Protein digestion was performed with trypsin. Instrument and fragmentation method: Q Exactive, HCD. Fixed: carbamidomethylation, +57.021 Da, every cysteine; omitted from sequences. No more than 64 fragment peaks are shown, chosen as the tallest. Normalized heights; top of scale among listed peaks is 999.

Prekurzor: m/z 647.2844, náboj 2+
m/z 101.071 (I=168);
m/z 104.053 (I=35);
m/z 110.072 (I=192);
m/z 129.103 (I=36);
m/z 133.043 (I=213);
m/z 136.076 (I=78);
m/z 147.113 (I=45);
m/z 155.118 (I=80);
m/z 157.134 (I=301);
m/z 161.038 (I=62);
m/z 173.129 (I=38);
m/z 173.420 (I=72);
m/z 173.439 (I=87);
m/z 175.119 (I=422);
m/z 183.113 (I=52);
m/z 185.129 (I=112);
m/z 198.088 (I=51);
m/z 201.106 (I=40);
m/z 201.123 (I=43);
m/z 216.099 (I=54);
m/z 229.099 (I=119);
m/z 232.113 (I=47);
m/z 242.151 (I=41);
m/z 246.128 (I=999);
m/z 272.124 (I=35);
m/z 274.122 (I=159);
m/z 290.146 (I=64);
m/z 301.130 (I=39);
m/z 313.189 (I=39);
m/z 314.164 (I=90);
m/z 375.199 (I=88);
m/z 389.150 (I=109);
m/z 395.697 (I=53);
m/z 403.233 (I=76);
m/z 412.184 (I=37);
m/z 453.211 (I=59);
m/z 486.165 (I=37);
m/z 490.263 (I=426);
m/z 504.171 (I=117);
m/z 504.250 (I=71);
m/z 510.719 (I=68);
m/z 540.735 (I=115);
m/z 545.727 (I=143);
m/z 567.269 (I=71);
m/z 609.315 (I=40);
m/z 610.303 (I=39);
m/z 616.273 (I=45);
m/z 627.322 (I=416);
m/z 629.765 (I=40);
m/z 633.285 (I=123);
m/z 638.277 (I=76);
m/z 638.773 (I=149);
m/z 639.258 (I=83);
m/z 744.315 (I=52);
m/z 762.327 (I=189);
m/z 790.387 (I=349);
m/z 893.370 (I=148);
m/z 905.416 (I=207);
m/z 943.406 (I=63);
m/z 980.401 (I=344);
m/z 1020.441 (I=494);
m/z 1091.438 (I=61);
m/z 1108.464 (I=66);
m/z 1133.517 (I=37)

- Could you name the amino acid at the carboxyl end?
  Arginine, written R.

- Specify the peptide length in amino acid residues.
  A total of 10 residues.

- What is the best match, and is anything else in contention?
  CLDDYHSLDR
ID confidence: 99%
Other possibilities: none in contention

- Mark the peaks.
  110.072  immonium H
133.043  a1
136.076  immonium Y
173.129  int(SL-CO)
175.119  y1
183.113  int(SL-H2O)
201.123  int(SL)
246.128  a2
274.122  b2
290.146  y2
301.130  int(YH)
314.164  y5^2
389.150  b3
395.697  y6^2
403.233  y3
453.211  y7^2
486.165  b4-H2O
490.263  y4
504.171  b4
510.719  y8^2
567.269  y9^2
609.315  y5-H2O
610.303  y5-NH3
627.322  y5
638.277  precursor-H2O^2
638.773  precursor-NH3^2
790.387  y6
905.416  y7
1020.441  y8
1133.517  y9

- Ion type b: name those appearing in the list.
  b2, b3 and b4.

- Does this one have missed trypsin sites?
  Missed cleavages: none.

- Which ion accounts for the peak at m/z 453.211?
  The ion observed at m/z 453.211 is y7^2. It represents the last 7 residues (DYHSLDR), charge 2+.

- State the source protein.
  Phosphoribulokinase, chloroplastic (At1g32060, P25697), residues 100 to 109.